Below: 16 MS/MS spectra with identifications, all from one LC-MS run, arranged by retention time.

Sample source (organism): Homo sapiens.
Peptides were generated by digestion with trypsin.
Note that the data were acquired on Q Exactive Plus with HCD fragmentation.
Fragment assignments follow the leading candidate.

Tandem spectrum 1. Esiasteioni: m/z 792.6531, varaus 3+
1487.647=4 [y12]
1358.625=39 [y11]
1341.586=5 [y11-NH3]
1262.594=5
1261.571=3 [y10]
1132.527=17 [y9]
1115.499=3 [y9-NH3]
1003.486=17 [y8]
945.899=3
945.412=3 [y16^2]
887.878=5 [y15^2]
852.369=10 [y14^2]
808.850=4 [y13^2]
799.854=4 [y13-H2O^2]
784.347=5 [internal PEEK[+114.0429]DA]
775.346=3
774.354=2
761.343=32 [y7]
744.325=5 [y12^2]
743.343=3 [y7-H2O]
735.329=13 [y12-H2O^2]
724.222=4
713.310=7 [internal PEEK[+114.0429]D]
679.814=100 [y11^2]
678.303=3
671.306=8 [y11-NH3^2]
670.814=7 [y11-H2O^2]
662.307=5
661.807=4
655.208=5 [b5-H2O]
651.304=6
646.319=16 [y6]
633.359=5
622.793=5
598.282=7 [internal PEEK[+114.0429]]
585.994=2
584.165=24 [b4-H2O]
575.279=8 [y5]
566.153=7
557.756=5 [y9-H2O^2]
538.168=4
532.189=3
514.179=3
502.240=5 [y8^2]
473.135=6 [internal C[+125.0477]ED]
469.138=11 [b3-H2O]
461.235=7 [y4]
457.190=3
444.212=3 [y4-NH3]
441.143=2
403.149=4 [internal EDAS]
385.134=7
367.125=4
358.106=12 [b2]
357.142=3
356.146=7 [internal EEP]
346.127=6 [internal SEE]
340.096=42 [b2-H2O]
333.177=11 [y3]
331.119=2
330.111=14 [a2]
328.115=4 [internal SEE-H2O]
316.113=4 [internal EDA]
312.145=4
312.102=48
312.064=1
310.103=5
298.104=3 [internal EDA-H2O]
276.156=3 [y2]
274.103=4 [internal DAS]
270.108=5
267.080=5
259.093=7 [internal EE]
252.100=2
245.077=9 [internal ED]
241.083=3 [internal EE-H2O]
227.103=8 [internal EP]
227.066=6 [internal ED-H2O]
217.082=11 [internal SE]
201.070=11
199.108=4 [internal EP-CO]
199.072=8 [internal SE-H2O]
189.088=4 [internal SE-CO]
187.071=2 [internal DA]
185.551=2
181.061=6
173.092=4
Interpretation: EC[+125.0477]EDASEEPEEK[+114.0429]DANQGEK (90%)

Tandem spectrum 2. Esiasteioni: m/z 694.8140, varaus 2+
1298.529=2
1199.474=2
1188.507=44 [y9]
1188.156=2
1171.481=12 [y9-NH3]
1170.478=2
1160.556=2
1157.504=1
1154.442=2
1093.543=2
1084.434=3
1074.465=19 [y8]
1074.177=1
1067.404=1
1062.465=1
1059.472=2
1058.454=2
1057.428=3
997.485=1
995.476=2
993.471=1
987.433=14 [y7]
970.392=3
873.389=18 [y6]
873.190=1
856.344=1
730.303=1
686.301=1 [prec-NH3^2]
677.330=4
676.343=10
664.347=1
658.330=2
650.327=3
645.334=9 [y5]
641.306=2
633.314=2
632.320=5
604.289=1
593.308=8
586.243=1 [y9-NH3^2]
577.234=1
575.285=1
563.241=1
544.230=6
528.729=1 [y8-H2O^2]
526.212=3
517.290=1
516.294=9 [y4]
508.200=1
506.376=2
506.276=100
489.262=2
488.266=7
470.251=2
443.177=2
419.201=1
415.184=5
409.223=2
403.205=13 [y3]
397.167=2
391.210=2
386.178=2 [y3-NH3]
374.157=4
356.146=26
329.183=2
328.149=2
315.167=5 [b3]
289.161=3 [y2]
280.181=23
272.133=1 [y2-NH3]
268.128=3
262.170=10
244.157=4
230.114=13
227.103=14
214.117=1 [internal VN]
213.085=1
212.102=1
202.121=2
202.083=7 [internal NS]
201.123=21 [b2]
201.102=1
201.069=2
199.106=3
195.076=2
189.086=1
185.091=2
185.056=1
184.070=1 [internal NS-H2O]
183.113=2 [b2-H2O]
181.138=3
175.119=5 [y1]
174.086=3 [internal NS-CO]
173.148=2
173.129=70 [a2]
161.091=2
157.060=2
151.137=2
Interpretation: TVNSNC[+125.0477]EINNR (90%)

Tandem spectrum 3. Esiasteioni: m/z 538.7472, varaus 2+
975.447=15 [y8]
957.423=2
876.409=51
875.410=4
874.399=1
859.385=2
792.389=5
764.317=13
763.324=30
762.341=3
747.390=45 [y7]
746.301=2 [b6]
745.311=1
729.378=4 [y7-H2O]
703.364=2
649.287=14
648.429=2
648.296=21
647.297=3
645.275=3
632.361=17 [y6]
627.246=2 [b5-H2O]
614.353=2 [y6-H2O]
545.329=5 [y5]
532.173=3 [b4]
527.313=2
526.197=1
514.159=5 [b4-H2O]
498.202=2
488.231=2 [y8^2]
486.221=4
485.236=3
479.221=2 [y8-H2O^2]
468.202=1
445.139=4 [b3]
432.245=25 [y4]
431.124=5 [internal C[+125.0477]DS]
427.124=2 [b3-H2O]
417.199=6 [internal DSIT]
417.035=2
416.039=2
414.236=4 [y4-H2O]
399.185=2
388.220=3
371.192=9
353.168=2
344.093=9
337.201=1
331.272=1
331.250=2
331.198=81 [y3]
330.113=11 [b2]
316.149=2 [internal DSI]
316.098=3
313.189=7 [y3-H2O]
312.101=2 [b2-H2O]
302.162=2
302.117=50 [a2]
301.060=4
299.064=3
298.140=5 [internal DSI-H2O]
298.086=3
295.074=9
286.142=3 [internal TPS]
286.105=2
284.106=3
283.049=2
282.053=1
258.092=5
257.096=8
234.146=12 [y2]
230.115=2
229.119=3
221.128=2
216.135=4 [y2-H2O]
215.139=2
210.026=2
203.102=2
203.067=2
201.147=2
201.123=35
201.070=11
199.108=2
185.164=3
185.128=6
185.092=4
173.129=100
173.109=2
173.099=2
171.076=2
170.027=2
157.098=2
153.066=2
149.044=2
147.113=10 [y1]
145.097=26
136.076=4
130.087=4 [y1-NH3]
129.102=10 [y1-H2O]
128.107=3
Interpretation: TC[+125.0477]DSITPSK (90%)

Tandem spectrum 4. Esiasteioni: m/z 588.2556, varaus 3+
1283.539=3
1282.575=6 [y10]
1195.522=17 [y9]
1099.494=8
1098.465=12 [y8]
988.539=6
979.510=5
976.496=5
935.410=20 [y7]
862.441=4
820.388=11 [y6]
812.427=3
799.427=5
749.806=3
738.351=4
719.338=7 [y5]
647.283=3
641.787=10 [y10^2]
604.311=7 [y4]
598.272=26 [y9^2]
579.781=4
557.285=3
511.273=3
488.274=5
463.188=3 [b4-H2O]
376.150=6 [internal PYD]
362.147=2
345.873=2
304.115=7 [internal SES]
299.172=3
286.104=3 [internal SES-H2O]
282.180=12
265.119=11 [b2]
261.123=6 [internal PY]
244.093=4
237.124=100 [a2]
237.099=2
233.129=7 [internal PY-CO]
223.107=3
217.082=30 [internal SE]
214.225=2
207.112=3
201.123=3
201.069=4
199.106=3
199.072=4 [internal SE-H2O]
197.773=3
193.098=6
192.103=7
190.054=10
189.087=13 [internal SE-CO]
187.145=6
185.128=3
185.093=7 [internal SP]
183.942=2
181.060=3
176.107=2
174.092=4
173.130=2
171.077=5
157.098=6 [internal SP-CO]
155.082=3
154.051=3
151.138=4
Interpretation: TYSESPYDTDC[+125.0477]TKK (90%)

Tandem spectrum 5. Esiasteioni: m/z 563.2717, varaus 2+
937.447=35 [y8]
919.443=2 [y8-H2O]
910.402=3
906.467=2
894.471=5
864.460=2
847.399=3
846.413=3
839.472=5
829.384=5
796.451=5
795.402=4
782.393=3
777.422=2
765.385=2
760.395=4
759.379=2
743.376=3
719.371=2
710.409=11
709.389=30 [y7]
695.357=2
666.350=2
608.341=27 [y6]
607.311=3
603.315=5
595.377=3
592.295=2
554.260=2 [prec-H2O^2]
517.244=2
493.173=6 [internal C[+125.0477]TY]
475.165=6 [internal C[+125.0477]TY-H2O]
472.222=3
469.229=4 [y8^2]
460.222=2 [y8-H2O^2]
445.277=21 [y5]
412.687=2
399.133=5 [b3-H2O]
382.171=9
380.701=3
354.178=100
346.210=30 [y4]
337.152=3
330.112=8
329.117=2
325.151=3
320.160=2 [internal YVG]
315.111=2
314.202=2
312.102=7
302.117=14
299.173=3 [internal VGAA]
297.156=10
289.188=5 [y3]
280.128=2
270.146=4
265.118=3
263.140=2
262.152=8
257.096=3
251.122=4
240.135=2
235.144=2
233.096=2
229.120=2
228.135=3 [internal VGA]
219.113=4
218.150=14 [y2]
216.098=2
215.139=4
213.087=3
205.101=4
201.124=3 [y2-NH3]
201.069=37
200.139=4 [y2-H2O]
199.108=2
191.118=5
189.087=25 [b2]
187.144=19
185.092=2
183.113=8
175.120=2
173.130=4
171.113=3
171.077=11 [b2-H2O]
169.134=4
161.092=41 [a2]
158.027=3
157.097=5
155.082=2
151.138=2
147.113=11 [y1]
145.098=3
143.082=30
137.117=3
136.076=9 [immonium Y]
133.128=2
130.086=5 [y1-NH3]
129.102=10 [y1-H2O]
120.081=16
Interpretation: STC[+125.0477]TYVGAAK (90%)

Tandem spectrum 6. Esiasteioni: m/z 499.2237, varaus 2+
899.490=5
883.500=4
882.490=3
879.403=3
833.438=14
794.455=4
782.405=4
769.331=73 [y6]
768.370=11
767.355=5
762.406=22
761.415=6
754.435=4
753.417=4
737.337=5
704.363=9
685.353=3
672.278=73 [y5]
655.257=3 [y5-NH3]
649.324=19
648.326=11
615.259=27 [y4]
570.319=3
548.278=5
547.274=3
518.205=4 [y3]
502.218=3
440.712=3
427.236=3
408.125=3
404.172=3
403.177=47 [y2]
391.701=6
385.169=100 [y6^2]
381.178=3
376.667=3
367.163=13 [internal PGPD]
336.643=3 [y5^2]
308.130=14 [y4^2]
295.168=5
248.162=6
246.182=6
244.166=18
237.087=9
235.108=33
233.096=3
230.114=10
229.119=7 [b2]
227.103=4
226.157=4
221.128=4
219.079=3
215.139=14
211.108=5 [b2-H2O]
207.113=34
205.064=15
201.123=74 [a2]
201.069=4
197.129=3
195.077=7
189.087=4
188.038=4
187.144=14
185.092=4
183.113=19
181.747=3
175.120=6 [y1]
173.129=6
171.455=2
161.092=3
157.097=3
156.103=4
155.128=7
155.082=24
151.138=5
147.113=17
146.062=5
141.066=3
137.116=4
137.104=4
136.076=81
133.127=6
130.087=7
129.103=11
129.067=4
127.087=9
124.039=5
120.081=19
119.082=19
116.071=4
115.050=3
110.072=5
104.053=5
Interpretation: EVPGPDC[+125.0477]R (90%)

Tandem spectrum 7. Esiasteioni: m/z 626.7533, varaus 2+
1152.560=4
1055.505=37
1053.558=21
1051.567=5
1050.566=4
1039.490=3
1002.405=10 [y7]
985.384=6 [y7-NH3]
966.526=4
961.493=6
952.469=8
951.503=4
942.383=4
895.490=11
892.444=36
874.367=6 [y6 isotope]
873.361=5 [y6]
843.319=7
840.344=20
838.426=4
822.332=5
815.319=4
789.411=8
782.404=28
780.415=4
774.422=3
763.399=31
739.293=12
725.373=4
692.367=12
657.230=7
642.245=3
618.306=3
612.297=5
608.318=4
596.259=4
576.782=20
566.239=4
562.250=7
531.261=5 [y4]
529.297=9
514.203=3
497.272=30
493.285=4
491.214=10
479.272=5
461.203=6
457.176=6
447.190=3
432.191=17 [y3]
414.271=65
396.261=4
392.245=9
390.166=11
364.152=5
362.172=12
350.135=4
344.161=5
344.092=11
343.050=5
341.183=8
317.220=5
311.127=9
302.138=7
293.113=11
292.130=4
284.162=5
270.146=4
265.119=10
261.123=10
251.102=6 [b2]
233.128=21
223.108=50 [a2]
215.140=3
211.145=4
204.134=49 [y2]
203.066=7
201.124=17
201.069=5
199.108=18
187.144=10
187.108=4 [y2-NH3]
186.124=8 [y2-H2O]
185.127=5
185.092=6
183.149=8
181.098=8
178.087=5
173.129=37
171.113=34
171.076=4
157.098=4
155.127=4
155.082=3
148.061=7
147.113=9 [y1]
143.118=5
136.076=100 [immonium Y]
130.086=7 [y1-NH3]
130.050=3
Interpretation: SYEC[+125.0477]NVC[+125.0477]GK (90%)
Further peaks fit a co-eluting peptide: TPYEAYDPIGK (2+), giving b2 (199.11), y3 (317.22), b3 (362.17), y4 (414.27), b4 (491.21), y5 (529.30), b5 (562.25), y6 (692.37), y7 (763.40), b7 (840.34), y8 (892.44), y9 (1055.51), y10 (1152.56)

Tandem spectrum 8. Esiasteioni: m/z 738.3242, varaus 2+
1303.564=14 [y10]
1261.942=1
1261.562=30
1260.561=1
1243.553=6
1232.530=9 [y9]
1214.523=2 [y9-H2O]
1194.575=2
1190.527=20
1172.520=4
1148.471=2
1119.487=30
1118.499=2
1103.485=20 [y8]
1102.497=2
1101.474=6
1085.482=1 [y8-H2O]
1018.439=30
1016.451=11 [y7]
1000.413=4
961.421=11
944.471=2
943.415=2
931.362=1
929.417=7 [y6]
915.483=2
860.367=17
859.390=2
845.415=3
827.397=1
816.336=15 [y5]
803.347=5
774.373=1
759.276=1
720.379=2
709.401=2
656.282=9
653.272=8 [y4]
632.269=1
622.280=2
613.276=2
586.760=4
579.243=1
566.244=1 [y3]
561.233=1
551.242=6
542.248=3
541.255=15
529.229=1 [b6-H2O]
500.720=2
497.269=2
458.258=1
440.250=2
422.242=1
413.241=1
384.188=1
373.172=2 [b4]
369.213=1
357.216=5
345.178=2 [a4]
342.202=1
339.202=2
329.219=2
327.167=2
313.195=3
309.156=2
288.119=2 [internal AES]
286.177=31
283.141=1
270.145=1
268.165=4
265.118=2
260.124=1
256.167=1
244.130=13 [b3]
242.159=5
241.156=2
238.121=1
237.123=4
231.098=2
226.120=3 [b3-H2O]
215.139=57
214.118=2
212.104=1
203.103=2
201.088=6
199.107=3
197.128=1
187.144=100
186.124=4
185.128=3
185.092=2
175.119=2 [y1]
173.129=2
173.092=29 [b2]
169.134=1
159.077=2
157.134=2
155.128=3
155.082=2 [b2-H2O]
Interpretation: TAAESSLYSC[+125.0477]YR (90%)

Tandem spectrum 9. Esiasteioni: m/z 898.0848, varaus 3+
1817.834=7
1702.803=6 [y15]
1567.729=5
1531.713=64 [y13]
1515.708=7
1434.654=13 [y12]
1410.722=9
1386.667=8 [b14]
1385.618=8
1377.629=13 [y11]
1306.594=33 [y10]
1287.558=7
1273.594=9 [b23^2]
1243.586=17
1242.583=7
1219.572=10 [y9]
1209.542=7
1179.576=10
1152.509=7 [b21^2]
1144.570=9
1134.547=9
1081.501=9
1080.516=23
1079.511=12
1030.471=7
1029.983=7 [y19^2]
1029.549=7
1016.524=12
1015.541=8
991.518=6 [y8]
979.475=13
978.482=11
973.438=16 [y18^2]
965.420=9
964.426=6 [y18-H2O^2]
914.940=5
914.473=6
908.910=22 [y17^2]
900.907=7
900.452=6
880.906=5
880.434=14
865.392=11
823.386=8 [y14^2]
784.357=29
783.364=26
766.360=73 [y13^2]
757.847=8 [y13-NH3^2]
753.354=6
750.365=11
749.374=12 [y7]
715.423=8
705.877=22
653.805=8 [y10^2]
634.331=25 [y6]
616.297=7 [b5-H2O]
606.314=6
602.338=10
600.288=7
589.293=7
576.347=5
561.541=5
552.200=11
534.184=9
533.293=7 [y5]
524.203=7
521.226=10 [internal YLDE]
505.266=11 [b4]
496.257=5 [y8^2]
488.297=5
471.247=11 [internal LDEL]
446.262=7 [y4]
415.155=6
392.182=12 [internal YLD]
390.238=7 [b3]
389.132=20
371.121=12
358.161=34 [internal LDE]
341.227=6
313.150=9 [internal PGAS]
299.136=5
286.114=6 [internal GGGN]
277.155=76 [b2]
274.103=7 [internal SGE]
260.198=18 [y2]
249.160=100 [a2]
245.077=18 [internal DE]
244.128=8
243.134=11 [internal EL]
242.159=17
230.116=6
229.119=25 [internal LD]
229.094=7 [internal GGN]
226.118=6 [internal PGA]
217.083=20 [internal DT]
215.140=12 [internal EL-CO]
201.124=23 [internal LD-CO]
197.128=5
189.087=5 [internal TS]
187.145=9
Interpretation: LYLDELEGGGNPGASC[+125.0477]K[+114.0429]DTSGEIK (90%)

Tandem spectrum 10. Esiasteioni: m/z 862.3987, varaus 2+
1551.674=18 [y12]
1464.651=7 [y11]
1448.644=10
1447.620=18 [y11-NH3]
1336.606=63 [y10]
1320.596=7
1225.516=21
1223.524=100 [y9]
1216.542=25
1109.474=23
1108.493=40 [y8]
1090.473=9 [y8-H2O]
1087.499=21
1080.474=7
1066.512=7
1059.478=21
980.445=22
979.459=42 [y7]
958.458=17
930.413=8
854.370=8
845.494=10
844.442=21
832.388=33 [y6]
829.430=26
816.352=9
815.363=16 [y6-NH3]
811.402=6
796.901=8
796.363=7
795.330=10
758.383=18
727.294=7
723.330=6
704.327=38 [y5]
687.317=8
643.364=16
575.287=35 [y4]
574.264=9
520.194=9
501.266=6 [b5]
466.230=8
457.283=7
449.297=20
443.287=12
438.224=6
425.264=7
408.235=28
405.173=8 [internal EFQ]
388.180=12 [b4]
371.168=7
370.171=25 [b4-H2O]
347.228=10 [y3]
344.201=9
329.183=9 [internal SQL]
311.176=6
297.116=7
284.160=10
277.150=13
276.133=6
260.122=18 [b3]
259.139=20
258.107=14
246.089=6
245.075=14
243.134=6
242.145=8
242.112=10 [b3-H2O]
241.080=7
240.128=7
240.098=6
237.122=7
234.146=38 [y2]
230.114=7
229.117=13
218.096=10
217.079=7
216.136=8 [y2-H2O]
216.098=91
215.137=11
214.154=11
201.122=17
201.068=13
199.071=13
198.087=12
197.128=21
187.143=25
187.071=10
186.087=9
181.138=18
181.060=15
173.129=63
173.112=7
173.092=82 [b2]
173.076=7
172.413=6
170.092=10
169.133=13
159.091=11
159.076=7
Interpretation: TASQLDEFQEC[+125.0477]LSK (90%)

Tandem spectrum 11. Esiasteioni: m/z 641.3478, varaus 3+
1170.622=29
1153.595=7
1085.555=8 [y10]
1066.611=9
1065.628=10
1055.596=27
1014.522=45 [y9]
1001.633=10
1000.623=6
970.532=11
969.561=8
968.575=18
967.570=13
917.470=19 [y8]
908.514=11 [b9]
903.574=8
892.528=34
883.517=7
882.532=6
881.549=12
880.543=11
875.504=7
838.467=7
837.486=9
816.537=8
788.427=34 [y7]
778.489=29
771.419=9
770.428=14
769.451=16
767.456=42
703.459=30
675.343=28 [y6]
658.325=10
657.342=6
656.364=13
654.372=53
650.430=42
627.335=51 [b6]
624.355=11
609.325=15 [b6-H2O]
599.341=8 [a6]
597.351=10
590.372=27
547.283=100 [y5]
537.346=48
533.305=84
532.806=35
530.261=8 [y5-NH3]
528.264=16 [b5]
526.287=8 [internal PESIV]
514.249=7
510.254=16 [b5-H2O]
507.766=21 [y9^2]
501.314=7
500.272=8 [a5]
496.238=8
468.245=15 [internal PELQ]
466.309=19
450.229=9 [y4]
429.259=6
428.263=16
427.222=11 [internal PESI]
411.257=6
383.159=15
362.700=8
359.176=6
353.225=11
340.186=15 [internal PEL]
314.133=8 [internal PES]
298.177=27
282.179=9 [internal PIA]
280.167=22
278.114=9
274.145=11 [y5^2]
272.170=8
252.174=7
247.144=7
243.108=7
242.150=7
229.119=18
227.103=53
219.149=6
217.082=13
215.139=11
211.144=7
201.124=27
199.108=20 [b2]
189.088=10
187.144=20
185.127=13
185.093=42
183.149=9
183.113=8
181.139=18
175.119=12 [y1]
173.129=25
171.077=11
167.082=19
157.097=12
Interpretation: TPESIVPIAPELQPSTSR (99%)
PTMs: none
Precursor error: +3.1 ppm
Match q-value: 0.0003

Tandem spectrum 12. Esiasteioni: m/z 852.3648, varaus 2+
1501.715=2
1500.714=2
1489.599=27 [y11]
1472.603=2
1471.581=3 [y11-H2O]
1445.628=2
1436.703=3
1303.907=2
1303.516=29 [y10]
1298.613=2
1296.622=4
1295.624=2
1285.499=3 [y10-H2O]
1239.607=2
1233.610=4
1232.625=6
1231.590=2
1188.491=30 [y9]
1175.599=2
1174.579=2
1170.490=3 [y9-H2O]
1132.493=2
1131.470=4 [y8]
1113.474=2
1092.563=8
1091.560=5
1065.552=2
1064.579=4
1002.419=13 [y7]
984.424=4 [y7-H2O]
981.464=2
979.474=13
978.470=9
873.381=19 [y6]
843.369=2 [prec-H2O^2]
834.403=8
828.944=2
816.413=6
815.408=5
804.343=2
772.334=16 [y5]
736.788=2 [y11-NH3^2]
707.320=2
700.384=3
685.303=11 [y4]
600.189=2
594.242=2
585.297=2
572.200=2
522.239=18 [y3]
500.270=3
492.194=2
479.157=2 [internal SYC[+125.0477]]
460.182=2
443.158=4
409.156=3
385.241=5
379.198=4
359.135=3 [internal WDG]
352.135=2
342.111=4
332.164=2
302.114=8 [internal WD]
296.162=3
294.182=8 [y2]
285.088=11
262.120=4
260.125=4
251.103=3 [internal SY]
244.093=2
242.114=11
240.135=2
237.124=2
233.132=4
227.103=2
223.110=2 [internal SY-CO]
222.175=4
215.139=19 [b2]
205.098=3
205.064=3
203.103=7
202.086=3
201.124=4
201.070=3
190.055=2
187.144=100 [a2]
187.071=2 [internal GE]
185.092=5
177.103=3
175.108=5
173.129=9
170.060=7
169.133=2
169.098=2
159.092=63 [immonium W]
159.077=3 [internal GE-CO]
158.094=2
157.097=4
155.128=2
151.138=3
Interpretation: TIWDGEETSYC[+125.0477]FK (90%)

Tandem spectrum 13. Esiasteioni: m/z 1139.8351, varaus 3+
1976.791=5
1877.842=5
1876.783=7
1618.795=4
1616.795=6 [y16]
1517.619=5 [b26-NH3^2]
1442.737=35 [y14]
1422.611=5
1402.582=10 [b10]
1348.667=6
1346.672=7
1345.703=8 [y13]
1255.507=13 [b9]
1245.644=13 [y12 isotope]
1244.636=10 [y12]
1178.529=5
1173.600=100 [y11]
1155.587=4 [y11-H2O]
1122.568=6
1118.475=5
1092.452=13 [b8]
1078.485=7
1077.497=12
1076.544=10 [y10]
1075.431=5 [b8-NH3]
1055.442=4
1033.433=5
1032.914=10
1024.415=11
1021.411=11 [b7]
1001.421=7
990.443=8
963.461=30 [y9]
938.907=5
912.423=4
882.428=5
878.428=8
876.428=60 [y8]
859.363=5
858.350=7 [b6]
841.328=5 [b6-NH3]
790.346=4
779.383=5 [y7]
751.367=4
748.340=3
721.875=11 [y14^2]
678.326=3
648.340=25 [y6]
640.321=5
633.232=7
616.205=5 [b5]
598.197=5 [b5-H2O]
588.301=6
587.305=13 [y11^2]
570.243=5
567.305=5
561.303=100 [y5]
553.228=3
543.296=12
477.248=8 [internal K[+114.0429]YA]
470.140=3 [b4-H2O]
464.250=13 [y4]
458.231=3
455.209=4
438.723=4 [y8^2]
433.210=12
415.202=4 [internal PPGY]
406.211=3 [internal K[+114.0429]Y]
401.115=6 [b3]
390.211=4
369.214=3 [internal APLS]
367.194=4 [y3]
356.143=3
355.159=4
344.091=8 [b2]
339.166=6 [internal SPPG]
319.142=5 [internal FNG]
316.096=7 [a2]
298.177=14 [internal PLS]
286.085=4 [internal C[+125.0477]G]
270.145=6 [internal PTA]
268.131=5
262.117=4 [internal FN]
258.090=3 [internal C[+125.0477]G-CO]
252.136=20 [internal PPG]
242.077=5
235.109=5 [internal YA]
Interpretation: DC[+125.0477]GSQK[+114.0429]YAYFNGC[+125.0477]SSPTAPLSPMSPPGYK (90%)

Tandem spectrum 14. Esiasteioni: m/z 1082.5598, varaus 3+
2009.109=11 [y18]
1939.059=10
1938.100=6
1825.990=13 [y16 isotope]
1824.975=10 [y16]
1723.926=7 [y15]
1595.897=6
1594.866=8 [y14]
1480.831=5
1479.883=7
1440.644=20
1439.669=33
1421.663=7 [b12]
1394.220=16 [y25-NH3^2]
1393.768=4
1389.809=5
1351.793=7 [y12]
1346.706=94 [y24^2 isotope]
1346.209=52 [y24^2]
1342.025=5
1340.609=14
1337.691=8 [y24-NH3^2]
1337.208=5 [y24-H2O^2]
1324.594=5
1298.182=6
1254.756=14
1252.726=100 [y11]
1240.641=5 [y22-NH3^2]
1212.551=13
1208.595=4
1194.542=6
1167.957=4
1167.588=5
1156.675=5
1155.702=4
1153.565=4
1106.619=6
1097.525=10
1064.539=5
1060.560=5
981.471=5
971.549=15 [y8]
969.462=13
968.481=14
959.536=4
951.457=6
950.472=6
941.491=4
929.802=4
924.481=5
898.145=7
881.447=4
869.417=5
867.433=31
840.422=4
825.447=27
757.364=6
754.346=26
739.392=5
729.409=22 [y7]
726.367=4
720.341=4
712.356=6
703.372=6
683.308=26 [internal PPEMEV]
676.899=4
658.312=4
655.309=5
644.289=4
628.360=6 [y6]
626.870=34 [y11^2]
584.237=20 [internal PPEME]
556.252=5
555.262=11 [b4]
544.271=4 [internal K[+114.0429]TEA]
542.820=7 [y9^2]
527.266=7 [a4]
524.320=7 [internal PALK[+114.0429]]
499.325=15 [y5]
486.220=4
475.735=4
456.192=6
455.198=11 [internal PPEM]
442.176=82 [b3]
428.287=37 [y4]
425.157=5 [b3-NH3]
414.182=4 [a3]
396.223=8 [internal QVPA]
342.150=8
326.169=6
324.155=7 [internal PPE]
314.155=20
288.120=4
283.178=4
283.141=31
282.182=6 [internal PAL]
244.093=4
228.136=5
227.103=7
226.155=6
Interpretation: NVC[+125.0477]LPPEMEVALTEDQVPALK[+114.0429]TEAPLAK (90%)

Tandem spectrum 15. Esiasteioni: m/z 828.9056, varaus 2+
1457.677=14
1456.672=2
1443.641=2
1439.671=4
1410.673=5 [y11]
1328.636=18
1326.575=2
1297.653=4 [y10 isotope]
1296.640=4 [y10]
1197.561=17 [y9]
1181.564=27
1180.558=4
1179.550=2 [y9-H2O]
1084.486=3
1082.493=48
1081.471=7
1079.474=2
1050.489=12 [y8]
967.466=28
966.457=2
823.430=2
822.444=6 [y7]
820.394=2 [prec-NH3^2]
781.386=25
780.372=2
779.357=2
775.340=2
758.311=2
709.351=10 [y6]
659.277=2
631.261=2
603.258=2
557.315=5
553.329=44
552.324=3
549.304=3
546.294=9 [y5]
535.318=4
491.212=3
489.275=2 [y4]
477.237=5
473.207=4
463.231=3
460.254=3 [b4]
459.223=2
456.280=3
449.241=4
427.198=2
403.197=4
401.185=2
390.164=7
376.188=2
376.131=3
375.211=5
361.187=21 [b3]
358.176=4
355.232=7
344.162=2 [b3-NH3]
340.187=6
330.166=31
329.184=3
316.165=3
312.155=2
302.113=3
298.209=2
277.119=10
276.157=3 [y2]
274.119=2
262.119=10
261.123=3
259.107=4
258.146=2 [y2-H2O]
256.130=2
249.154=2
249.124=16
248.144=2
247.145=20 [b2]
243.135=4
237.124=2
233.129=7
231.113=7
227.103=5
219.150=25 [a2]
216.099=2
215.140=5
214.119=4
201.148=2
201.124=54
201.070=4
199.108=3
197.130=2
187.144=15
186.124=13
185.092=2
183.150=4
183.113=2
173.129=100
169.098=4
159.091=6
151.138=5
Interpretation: VFNVFC[+125.0477]LYGNVEK (90%)

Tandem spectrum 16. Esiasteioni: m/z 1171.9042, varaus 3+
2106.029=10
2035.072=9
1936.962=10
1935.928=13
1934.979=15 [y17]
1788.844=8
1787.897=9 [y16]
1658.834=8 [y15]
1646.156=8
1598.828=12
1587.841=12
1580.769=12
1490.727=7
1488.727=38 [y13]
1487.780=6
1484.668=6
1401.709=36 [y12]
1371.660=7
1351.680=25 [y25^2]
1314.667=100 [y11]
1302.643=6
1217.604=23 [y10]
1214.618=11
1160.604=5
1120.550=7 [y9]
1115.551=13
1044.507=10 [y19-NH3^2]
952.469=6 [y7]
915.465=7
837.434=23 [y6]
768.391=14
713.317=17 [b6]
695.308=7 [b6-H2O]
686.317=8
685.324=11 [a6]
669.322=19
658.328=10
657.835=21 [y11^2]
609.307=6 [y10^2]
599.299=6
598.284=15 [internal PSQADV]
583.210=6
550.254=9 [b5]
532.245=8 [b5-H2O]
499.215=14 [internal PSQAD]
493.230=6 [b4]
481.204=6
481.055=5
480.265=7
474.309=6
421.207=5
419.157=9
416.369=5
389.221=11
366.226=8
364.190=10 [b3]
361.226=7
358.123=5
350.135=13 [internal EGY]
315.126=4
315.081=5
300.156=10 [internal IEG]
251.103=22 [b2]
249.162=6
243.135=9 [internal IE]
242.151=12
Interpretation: SYIEGYVPSQADVAVFEAVSSPPPADLC[+125.0477]HALR (90%)